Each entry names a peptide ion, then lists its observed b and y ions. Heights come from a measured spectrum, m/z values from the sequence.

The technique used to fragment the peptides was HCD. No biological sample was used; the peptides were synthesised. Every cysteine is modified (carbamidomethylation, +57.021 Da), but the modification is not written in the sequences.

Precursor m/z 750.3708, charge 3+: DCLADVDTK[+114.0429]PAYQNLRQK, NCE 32
147.113, 3 y1; 275.171, 1 y2;
276.065, 49 b2; 389.149, 13 b3;
431.272, 3 y3; 460.186, 3 b4;
544.357, 2 y4; 559.309, 9 y9++;
575.213, 3 b5; 658.399, 9 y5;
680.378, 10 y10++; 730.902, 10 y11++;
786.458, 9 y6; 788.416, 13 y12++;
837.950, 12 y13++; 895.463, 12 y14++;
930.982, 21 y15++; 949.521, 8 y7;
987.524, 10 y16++; 1020.559, 5 y8;
1117.611, 100 y9; 1359.749, 4 y10;
1460.797, 2 y11; 1575.824, 2 y12

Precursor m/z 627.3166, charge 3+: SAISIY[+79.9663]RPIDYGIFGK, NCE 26
159.076, 7 b2; 204.134, 2 y2;
272.160, 6 b3; 351.203, 3 y3;
359.193, 2 b4; 583.322, 1 y10++;
684.372, 5 y6; 704.837, 13 y11++;
761.379, 19 y12++; 799.398, 3 y7;
804.895, 100 y13++; 861.437, 22 y14++;
896.955, 1 y15++; 1009.535, 2 y9

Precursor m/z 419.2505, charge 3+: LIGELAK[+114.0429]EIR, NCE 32
175.119, 26 y1; 227.175, 14 b2;
284.197, 3 b3; 288.203, 38 y2;
330.195, 6 y4++; 365.714, 10 y5++;
413.239, 6 b4; 417.246, 39 y3;
422.256, 22 y6++; 486.777, 7 y7++;
515.288, 7 y8++; 571.830, 2 y9++;
659.383, 62 y4; 730.421, 100 y5;
843.505, 55 y6; 972.547, 10 y7;
1029.569, 23 y8

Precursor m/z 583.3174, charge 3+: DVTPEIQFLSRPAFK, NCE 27
147.113, 2 y1; 215.103, 34 b2;
294.181, 1 y2; 316.150, 14 b3;
462.271, 4 y4; 483.282, 1 y8++;
547.311, 3 y9++; 603.853, 7 y10++;
618.372, 1 y5; 643.841, 1 b11++;
668.375, 8 y11++; 705.404, 4 y6;
716.901, 100 y12++; 767.425, 56 y13++;
818.488, 4 y7; 965.557, 5 y8;
1093.615, 4 y9; 1206.699, 2 y10

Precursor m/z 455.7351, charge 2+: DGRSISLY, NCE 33
182.081, 100 y1; 295.165, 9 y2;
308.656, 2 b6++; 329.157, 6 b3;
416.189, 9 b4; 529.273, 16 b5;
616.305, 97 b6; 729.389, 53 b7

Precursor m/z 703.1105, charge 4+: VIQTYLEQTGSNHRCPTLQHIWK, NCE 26
147.113, 3 y1; 213.160, 40 b2;
333.192, 12 y2; 341.218, 12 b3;
442.266, 5 b4; 446.276, 3 y3;
578.627, 3 y14+++; 612.309, 5 y15+++;
654.995, 3 y16+++; 669.859, 5 y10++;
698.010, 21 y17+++; 735.704, 28 y18+++;
736.362, 21 b13++; 738.388, 2 y11++;
790.059, 31 y19+++; 823.741, 60 y20+++;
838.926, 5 y13++; 866.427, 100 y21+++;
867.436, 79 y14++; 904.122, 14 y22+++;
917.960, 16 y15++; 981.989, 7 y16++;
1022.578, 3 y8; 1046.511, 14 y17++;
1103.053, 9 y18++; 1184.584, 3 y19++

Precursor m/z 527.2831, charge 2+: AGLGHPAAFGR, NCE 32
175.119, 2 y1; 232.140, 1 y2;
309.672, 3 y6++; 378.201, 8 y7++;
379.209, 2 y3; 406.712, 5 y8++;
436.230, 20 b5; 450.246, 3 y4;
463.254, 4 y9++; 491.764, 4 y10++;
521.283, 5 y5; 618.336, 100 y6;
755.395, 5 y7; 812.416, 7 y8

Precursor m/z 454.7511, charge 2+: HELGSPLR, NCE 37
175.119, 37 y1; 267.109, 57 b2;
380.193, 3 b3; 385.256, 10 y3;
472.288, 4 y4; 524.246, 8 b5;
529.309, 37 y5; 642.393, 100 y6;
771.436, 71 y7

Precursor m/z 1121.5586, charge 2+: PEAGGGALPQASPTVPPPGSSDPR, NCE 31
175.119, 4 y1; 227.103, 6 b2;
272.172, 100 y2; 298.140, 9 b3;
355.161, 2 b4; 412.183, 1 b5;
469.204, 2 b6; 540.241, 21 b7;
653.325, 23 b8; 715.337, 3 y7;
750.378, 2 b9; 795.400, 2 y16++;
812.390, 8 y8; 878.437, 3 b10;
909.442, 72 y9; 949.474, 5 b11;
1008.511, 3 y10; 1036.506, 7 b12;
1206.611, 12 y12; 1234.606, 2 b14;
1293.643, 6 y13; 1333.675, 7 b15;
1364.680, 3 y14; 1589.792, 20 y16;
1702.876, 2 y17